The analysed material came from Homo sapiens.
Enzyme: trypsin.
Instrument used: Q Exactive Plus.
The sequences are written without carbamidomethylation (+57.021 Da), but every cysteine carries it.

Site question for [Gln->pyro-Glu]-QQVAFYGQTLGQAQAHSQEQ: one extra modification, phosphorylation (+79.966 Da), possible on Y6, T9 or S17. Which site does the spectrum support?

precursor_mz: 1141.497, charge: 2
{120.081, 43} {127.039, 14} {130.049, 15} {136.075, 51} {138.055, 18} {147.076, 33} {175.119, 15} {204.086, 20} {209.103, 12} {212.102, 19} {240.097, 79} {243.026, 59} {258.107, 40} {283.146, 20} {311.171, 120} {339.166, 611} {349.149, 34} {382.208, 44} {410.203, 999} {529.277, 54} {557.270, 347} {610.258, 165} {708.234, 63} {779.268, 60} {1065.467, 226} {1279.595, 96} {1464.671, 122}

The assignment to S17 agrees with y5+ at 708.234 and y6+ at 779.268, while the assignment to T9 does not. Fits S17, not Y6: y5+ at 708.234 and y6+ at 779.268. Modification site S17, peptide [Gln->pyro-Glu]-QQVAFYGQTLGQAQAHS[Phospho]QEQ.

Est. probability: 99%
Peak labels: 147.076 (y1+); 708.234 (y5+); 779.268 (y6+); 240.097 (b2+); 339.166 (b3+); 410.203 (b4+); 557.270 (b5+); 130.049 (y1-NH3+); 258.107 (y2-H2O+); 610.258 (y5-H3PO4+); 1065.467 (y10-H3PO4+); 1279.595 (y12-H3PO4+); 1464.671 (y14-H3PO4+); 212.102 (a2+); 311.171 (a3+); 382.208 (a4+); 529.277 (a5+); 209.103 (int(AH)); 349.149 (int(YGQ)); 120.081 (imm F); 136.075 (imm Y)